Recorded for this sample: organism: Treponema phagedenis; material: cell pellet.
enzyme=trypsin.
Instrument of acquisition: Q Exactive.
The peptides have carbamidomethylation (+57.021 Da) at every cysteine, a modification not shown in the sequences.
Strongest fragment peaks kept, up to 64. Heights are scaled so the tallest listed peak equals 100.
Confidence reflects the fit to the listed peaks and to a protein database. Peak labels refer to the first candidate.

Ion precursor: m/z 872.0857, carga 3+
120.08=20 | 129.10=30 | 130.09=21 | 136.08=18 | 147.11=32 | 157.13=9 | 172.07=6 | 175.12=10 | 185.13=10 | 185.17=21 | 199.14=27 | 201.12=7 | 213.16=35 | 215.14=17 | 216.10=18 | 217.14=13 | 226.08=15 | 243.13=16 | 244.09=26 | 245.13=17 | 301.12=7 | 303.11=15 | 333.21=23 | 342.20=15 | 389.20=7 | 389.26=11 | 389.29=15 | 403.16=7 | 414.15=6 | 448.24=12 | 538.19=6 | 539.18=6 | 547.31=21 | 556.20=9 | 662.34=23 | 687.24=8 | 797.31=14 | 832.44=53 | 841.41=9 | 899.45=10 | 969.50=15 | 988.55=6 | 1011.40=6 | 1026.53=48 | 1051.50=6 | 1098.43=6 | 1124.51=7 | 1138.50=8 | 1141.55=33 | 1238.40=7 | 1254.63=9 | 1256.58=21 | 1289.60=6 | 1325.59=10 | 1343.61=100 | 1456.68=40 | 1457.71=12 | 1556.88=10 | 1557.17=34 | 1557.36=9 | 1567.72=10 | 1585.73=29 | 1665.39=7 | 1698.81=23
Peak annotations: {"y1 +K": 147.11, "y3 +SV": 333.21, "y4 +D": 448.24, "y5 +V": 547.31, "y6 +D": 662.34, "y8 +GI": 832.44, "y9 +H": 969.50, "y10 +G": 1026.53, "y11 +D": 1141.55, "y12 +D": 1256.58, "y13 +S": 1343.61, "y14 +I": 1456.68, "y15 +E": 1585.73, "y16 +I": 1698.81, "y17++ +V": 899.45, "y1-H2O": 129.10, "y1-NH3": 130.09, "y13-H2O": 1325.59, "y15-H2O": 1567.72, "y16-NH3++": 841.41, "b6-NH3": 556.20, "b7-NH3": 687.24, "int GN": 172.07, "int IV-CO": 185.17, "int IS": 201.12, "int IV": 213.16, "int IE-CO": 215.14, "int NE-CO": 216.10, "int MI-CO": 217.14, "int NE-H2O": 226.08, "int IE": 243.13, "int NE": 244.09, "int MI": 245.13, "int NEG": 301.12, "int GNM": 303.11, "int VIE": 342.20}
Top hit: ASNEGNMIVIEISDDGHGIDVDSVK [confident]
Modifications: none | Calculated mass: 2613.2228 Da | Share of listed intensity explained: 73% | Backbone bonds with an ion: 15 of 24 | Precursor neutral mass: 2613.235 Da